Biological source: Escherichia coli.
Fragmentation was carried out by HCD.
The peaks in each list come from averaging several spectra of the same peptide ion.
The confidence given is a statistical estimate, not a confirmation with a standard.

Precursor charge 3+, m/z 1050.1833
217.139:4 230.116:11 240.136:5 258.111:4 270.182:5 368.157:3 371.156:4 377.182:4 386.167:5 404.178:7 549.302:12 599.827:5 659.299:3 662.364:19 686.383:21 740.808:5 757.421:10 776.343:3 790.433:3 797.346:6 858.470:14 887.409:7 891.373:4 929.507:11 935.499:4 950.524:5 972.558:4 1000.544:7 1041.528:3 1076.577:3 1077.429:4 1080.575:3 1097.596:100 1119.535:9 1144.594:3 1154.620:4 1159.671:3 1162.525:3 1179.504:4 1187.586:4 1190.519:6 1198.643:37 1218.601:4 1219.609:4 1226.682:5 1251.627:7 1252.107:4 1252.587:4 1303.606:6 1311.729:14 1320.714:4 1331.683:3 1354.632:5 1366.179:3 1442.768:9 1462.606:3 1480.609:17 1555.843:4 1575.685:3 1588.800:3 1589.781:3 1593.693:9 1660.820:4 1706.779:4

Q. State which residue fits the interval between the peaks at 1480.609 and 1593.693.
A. Between the peaks lies a gap of 113.084, matching leucine or isoleucine (L/I), for which the residue mass is 113.084.

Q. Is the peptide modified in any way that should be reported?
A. Modifications to report: none.

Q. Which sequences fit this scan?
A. SSTQPASDIYEDEGILMITPAATAPELTAR (prob. 99%)

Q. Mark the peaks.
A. 230.116 is internal TQ, 240.136 is internal PAA, 258.111 is b(3)-H2O, 371.156 is internal PASD, 386.167 is b(4)-H2O, 404.178 is b(4), 549.302 is y(11)++, 599.827 is y(12)++, 659.299 is b(7), 686.383 is y(6), 757.421 is y(7), 858.470 is y(8), 887.409 is b(9), 929.507 is y(9), 1000.544 is y(10), 1041.528 is y(20)-NH3++, 1080.575 is y(11)-NH3, 1097.596 is y(11), 1198.643 is y(12), 1311.729 is y(13), 1442.768 is y(14), 1462.606 is b(14)-H2O, 1480.609 is b(14), 1555.843 is y(15), 1575.685 is b(15)-H2O, 1593.693 is b(15), 1706.779 is b(16)

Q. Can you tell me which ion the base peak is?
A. The m/z 1097.596 peak is y(11), meaning the last 11 residues (PAATAPELTAR), charge 1+.

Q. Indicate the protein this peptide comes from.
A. Leu/Ile/Val-binding protein (livJ, P0AD96), residues 103 to 132.

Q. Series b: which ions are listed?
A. b4, b7, b9, b14, b15 and b16.